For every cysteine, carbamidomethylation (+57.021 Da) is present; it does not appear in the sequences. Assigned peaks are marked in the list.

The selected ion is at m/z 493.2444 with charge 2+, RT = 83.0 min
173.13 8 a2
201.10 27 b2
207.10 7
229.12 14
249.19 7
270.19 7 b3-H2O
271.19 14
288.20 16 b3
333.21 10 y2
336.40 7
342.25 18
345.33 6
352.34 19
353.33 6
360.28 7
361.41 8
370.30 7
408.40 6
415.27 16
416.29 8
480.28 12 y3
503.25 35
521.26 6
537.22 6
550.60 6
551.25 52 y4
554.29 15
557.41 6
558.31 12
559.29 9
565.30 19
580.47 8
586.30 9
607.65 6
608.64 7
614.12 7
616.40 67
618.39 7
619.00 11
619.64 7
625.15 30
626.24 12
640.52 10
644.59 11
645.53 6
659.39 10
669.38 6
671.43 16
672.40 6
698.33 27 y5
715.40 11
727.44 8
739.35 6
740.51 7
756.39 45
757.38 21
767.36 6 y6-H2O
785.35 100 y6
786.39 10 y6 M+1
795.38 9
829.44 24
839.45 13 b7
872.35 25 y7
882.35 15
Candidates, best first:
1. LSSFAM[Oxidation]WK: moderate
2. ISSFAM[Oxidation]WK: very low
Mass alone cannot separate the I and L versions.

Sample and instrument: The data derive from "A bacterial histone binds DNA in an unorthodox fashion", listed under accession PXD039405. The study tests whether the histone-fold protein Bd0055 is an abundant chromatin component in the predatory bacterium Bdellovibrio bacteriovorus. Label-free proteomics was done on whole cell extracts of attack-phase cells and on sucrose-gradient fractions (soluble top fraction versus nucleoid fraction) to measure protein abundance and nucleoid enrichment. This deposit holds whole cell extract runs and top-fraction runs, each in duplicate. Recorded for this sample: organism: Bdellovibrio bacteriovorus; material: cells; extract: sucrose gradient top fraction (soluble cytosolic proteins); method: LTQ Orbitrap Velos, CID, 120 min stepped gradient. Cleavage enzyme: trypsin. Ion dissociation was performed by CID. Fragment tolerance: 0.5 m/z.